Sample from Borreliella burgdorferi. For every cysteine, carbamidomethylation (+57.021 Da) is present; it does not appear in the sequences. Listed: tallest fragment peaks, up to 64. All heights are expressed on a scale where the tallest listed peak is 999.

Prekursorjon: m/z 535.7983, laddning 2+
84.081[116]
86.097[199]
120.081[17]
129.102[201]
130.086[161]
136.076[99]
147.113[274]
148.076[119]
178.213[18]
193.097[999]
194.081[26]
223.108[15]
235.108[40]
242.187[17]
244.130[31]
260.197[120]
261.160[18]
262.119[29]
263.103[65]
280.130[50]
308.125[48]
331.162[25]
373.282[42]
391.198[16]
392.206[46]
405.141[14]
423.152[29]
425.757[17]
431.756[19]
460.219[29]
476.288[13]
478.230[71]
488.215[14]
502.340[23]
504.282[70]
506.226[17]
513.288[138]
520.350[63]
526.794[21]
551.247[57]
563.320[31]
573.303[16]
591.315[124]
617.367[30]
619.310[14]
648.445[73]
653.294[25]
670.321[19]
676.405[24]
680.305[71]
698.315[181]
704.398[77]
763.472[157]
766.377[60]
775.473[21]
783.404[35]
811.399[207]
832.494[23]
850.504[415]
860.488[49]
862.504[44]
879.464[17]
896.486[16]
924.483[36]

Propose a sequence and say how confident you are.
1) [Acetyl]-QHM[Oxidation]RSLIK (prob. 90%)

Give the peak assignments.
Imm-K-NH3 = 84.081 | Imm-L/I = 86.097 | y1-H2O+ = 129.102 | y1-NH3+ = 130.086 | y1+ = 147.113 | y2-H2O+ = 242.187 | y2+ = 260.197 | b2+ = 308.125 | y3+ = 373.282 | prec-H2O++ = 526.794 | a5+ = 670.321 | b5-H2O+ = 680.305 | b5+ = 698.315 | y6+ = 763.472 | a6+ = 783.404 | b6+ = 811.399 | b7-CH4SO+ = 860.488 | a7+ = 896.486 | b7+ = 924.483

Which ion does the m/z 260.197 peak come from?
Identity of m/z 260.197: y2+ - the last 2 residues (IK), charge 1+.